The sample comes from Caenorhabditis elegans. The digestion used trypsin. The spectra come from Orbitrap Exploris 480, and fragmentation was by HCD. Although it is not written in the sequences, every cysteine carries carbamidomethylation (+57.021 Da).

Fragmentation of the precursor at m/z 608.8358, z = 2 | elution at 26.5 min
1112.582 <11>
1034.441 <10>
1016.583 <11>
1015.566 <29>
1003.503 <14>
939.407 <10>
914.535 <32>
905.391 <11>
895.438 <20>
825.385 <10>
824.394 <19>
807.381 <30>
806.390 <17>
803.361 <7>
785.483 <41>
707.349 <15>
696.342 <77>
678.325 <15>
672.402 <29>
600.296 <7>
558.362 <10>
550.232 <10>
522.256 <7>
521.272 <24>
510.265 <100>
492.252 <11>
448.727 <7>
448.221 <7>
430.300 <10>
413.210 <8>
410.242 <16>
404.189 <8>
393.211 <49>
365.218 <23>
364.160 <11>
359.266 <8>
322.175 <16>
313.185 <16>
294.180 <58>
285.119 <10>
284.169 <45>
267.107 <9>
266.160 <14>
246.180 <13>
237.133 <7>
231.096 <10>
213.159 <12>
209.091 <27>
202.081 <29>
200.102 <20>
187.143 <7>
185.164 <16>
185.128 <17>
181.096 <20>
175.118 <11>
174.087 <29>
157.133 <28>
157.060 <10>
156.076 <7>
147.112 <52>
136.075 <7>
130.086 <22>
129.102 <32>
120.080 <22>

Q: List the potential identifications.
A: NSTELNQALVK
Confidence in the match: 90%

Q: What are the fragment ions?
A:
mz,ion
147.112,y1
246.180,y2
359.266,y3
430.300,y4
558.362,y5
672.402,y6
785.483,y7
914.535,y8
1015.566,y9
202.081,b2
129.102,y1-H2O
130.086,y1-NH3
285.119,b3-H2O
174.087,a2
313.185,int QAL